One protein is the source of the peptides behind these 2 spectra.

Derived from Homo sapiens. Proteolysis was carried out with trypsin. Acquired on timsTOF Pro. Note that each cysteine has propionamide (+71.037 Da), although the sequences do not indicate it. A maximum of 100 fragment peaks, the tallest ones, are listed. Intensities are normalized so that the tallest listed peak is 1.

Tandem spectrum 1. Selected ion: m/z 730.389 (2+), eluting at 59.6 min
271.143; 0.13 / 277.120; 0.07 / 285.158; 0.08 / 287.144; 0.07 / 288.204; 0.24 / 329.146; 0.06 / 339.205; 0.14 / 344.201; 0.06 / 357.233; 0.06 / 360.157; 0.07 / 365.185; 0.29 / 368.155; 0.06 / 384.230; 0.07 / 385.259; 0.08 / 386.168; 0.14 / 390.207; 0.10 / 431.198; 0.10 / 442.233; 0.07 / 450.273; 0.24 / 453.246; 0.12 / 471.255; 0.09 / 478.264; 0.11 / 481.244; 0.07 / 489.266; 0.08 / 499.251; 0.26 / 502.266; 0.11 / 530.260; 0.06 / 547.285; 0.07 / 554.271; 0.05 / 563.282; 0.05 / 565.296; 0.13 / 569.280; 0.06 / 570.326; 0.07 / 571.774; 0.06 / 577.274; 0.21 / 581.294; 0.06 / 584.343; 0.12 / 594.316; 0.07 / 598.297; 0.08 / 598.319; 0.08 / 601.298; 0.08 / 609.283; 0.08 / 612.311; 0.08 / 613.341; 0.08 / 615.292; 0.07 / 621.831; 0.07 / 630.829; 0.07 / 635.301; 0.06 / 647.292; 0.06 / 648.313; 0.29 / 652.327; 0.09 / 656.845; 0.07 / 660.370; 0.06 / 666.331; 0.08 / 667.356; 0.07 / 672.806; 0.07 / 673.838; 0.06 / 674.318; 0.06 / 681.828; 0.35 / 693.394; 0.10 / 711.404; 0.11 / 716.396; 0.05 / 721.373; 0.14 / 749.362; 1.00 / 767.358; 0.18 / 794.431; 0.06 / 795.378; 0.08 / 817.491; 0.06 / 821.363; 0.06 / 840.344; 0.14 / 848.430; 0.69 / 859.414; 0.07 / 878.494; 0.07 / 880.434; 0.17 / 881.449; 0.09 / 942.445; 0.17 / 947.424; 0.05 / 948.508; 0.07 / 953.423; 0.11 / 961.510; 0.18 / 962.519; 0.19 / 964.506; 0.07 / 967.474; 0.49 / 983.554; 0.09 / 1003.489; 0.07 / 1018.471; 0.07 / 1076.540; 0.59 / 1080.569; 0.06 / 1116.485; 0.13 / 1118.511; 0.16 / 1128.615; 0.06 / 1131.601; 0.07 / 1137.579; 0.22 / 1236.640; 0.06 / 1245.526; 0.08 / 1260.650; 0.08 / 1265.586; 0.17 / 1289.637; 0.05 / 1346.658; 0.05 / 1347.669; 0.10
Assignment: IGGGVDLVTACDIR
Match confidence: firm, 99%
Assigned peaks:
  749.362 y6+
  848.430 y7+
  1076.540 y9+
  648.313 y5+
  499.251 b6+
  288.204 y2+
  577.274 y4+
  962.519 y8+ isotope
  961.510 y8+
  721.373 p-H2O++
  711.404 b8+
  693.394 b8-H2O+
  471.255 a6+
  285.158 b4+
  594.316 b7-H2O+
  481.244 b6-H2O+
  384.230 b5+
  329.146 internal-GGVD
  794.431 b9-H2O+
  530.260 y9-NH3++
  673.838 y13++
  1289.637 y12+
  1346.658 y13+

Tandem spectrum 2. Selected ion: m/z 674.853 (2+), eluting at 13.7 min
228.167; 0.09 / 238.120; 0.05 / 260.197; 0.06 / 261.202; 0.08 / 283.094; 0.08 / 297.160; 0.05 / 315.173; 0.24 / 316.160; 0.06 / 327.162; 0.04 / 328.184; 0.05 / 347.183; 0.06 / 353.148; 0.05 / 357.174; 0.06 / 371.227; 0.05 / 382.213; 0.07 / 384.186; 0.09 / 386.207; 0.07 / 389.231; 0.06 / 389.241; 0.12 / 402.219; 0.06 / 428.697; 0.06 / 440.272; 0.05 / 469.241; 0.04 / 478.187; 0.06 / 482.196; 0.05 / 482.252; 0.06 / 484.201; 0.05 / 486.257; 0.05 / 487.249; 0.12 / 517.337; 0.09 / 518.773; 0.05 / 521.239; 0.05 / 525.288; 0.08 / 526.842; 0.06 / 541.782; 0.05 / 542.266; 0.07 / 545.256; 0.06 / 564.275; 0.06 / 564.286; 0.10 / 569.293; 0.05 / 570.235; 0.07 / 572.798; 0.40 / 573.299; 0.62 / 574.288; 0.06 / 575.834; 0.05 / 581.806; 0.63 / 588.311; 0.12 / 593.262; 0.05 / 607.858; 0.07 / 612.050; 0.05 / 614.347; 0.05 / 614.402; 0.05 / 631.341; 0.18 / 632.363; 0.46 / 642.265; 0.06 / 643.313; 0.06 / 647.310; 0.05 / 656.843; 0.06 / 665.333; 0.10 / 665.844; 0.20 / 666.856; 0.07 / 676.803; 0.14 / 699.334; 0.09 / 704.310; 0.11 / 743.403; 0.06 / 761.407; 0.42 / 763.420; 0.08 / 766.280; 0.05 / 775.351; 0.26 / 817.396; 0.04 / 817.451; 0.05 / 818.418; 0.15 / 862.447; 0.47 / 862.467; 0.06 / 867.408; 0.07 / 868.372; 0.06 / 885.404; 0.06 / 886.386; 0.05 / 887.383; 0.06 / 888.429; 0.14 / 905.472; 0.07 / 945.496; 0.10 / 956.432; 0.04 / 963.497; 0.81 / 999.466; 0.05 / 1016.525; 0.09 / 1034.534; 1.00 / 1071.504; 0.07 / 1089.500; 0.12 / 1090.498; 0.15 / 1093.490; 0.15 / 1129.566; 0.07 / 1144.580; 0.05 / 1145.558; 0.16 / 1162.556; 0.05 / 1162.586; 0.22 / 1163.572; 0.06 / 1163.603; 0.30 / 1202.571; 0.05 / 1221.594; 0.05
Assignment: SVQATTEN(+0.98)KELK
Match confidence: firm, 99%
Assigned peaks:
  1034.534 y9+
  963.497 y8+
  581.806 y10++
  573.299 y10-NH3++
  862.447 y7+
  632.363 y5+
  761.407 y6+
  572.798 y10-H2O++
  1162.586 y10+
  665.844 p-H2O++
  631.341 y11++
  1145.558 y10-NH3+
  1090.498 b10+ isotope
  1089.500 b10+
  389.241 y3+
  487.249 b5+
  945.496 y8-H2O+
  517.337 y4+
  1016.525 y9-H2O+
  699.334 b7-H2O+
  1071.504 b10-H2O+
  386.207 b4+
  260.197 y2+
  545.256 b10++
  482.252 y8++
  743.403 y6-H2O+
  371.227 y3-H2O+
  486.257 internal-N(+0.98)KEL
  297.160 b3-H2O+
  1144.580 y10-H2O+
  614.347 y5-H2O+
  1202.571 b11+
  469.241 b5-H2O+

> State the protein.
Delta(3,5)-Delta(2,4)-dienoyl-CoA isomerase, mitochondrial (ECH1, Q13011).

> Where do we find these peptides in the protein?
IGGGVDLVTACDIR (172-185), SVQATTENKELK (310-321).

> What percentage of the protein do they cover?
The sequence coverage is 26 of 328 residues, equal to 8%.